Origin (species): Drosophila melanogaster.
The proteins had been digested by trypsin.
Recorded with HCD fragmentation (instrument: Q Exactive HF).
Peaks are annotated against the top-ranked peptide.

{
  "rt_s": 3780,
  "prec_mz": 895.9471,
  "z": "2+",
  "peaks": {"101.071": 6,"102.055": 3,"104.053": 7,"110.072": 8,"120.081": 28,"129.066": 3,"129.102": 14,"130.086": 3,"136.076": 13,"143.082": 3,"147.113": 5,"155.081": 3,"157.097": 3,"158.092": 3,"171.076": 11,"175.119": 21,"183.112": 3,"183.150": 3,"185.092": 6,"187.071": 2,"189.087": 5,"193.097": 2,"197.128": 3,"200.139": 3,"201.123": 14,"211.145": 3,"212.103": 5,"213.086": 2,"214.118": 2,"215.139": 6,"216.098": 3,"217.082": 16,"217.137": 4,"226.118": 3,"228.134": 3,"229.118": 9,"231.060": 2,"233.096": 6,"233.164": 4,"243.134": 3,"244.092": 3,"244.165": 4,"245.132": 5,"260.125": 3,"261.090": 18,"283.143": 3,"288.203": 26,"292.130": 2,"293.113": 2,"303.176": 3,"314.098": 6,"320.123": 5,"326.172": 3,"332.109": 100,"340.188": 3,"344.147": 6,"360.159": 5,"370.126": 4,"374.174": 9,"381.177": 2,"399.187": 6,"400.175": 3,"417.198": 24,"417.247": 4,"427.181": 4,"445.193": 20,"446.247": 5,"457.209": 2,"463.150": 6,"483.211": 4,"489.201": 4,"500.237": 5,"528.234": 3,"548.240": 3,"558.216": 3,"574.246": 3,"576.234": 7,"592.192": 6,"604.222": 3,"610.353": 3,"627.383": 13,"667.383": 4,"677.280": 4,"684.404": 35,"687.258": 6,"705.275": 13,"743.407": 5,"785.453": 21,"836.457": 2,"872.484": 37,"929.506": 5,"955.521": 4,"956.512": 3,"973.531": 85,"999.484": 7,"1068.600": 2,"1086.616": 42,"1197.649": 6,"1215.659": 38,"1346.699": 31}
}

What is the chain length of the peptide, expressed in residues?
The peptide is 16 residues long.

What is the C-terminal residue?
R, that is, arginine.

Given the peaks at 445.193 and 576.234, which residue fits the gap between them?
Peak-to-peak difference 131.041; matches methionine (M), residue mass 131.040.

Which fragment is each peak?
| m/z | ion |
|---|---|
| 175.119 | y1 +R |
| 288.203 | y2 +I |
| 417.247 | y3 +E |
| 627.383 | y5 +PL |
| 684.404 | y6 +G |
| 785.453 | y7 +T |
| 872.484 | y8 +S |
| 973.531 | y9 +T |
| 1086.616 | y10 +I |
| 1215.659 | y11 +E |
| 1346.699 | y12 +M |
| 217.082 | b2 +TD |
| 332.109 | b3 +D |
| 445.193 | b4 +I |
| 576.234 | b5 +M |
| 705.275 | b6 +E |
| 158.092 | y1-NH3 |
| 610.353 | y5-NH3 |
| 667.383 | y6-NH3 |
| 955.521 | y9-H2O |
| 956.512 | y9-NH3 |
| 1068.600 | y10-H2O |
| 1197.649 | y11-H2O |
| 314.098 | b3-H2O |
| 427.181 | b4-H2O |
| 189.087 | a2 |
| 417.198 | a4 |
| 548.240 | a5 |
| 677.280 | a6 |
| 155.081 | internal-GP |
| 183.150 | internal-PL-CO |
| 197.128 | internal-IT-H2O |
| 201.123 | internal-DI-CO |
| 211.145 | internal-PL |
| 215.139 | internal-IT |
| 217.137 | internal-IM-CO |
| 229.118 | internal-DI |
| 231.060 | internal-DD |
| 233.096 | internal-ME-CO |
| 243.134 | internal-EI |
| 245.132 | internal-IM |
| 261.090 | internal-ME |
| 340.188 | internal-PLE |
| 344.147 | internal-DDI |
| 360.159 | internal-DIM |
| 374.174 | internal-IME |
| 489.201 | internal-DIME |
| 102.055 | E immonium |
| 104.053 | M immonium |

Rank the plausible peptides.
{"TDDIMEITSTGPLEIR": "99%"}

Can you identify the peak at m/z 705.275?
Ion: b6. m/z: 705.275. Corresponds to the first 6 residues (TDDIME), charge 1+.